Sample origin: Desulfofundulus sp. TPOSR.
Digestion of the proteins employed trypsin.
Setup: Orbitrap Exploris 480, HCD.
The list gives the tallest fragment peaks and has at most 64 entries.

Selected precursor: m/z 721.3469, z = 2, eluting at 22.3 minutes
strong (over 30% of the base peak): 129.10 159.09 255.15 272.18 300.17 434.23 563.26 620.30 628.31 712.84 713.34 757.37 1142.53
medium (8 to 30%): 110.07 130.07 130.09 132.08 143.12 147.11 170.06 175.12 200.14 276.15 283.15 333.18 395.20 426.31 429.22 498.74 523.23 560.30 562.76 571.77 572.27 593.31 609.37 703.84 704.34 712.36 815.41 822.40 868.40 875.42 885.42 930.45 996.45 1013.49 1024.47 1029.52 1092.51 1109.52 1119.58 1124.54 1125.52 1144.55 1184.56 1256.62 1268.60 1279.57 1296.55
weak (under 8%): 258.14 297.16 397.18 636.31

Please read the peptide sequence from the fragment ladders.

The uncharged mass of the precursor at m/z 721.3469 (2+) is 1440.679 Da.

For the y series, read from the C-terminus and start from water plus a proton (19.018):
y1 147.11: +128.09 = K
y2 276.15: +129.04 = E
y3 333.18: +57.03 = G
y4 434.23: +101.05 = T
y5 620.30: +186.07 = W
y6 757.37: +137.07 = H
y7 885.42: +128.05 = Q
y8 1013.49: +128.07 = Q
y9 1142.53: +129.04 = E
Last y -> MH+ (whole peptide): 299.16 = a gap (could be L/I + W, in either order)

b-ion ladder, read starting at the N-terminus, from a single proton (1.007):
b2 300.17: +299.16 = a gap (could be L/I + W, in either order)
b3 429.22: +129.05 = E
b? 822.40: +393.18 = a gap that this step does not resolve
b? 1109.52: +287.12 = a gap (could be T + W, in either order)
Subtracting water and the last b ion from MH+: 314.16 = a gap (could be K + W, or Q + W, in either order)

Combined: <299.16>EQQHWTGEK. These steps give only the mass of each gap.

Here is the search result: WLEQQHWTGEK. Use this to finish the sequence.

WL accounts for the 299.16 gap (calc. 299.163).
Whole peptide: calculated 1440.679 Da, measured 1440.679.

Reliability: very high, 99%
Fragment assignments:
- imm H, 110.07
- y1-H2O, 129.10
- y1-NH3, 130.09
- y1, 147.11
- imm W, 159.09
- y2-H2O, 258.14
- a2, 272.18
- y2, 276.15
- b2, 300.17
- y3, 333.18
- b3, 429.22
- y4, 434.23
- y8-NH3^2+, 498.74
- int. EQQH, 523.23
- y9-H2O^2+, 562.76
- y9-NH3^2+, 563.26
- y9^2+, 571.77
- y9^2+ 13C, 572.27
- y5, 620.30
- y10^2+, 628.31
- prec-NH3^2+, 712.84
- prec-NH3^2+ 13C, 713.34
- y6, 757.37
- b6, 822.40
- y7-NH3, 868.40
- y7, 885.42
- y8-NH3, 996.45
- y8, 1013.49
- b8-NH3, 1092.51
- b8, 1109.52
- y9-NH3, 1125.52
- y9, 1142.53